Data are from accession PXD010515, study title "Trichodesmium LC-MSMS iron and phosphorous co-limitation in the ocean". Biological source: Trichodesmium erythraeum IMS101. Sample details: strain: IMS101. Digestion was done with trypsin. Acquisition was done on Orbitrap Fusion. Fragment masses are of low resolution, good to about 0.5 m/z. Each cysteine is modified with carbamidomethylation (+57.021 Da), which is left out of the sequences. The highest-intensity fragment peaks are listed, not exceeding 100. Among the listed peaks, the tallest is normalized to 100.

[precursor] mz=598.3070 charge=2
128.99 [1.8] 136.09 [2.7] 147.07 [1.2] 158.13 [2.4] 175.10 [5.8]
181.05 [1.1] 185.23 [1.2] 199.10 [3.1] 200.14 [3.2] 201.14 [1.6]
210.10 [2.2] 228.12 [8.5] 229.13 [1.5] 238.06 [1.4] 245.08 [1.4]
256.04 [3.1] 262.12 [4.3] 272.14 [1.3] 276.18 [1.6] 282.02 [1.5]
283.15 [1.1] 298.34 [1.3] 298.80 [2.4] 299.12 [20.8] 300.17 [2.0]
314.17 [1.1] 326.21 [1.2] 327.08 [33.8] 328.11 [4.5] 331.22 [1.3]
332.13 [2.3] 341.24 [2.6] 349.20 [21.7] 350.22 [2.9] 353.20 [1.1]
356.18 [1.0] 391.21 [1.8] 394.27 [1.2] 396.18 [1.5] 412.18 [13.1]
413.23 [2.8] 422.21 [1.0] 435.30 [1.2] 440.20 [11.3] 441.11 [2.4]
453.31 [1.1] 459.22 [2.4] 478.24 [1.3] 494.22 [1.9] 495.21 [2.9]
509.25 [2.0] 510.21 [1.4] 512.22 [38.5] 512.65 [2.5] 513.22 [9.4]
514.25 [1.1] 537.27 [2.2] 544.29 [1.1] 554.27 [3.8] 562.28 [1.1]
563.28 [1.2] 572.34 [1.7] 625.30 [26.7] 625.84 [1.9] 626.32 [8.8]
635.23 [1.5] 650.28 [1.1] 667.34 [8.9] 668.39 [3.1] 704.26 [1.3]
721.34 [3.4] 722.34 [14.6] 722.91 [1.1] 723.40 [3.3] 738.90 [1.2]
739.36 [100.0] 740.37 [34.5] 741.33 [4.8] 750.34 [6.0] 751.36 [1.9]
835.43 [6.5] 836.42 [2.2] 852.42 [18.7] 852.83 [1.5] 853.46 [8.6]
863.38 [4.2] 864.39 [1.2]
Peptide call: QSGAINLYSSR
Certainty: 0.99
Also possible: none in contention
Modifications: none
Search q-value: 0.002
Protein match: Extracellular solute-binding protein, family 1 (Tery_3377, Q10Z45)
Termini: one end was not made by the enzyme
Residues whose order the peaks leave open: Q1-A4
Annotated peaks:
| m/z | ion |
|---|---|
| 175.10 | y1 |
| 262.12 | y2 |
| 349.20 | y3 |
| 512.22 | y4 |
| 625.30 | y5 |
| 739.36 | y6 |
| 852.42 | y7 |
| 158.13 | y1-NH3 |
| 332.13 | y3-NH3 |
| 495.21 | y4-NH3 |
| 721.34 | y6-H2O |
| 722.34 | y6-NH3 |
| 835.43 | y7-NH3 |
| 199.10 | b2-NH3 |
| 256.04 | b3-NH3 |
| 327.08 | b4-NH3 |
| 440.20 | b5-NH3 |
| 554.27 | b6-NH3 |
| 667.34 | b7-NH3 |
| 136.09 | Y immonium |
| 350.22 | y3 13C |
| 441.11 | b5-NH3 13C |
| 668.39 | b7-NH3 13C |
| 740.37 | y6 13C |
| 836.42 | y7-NH3 13C |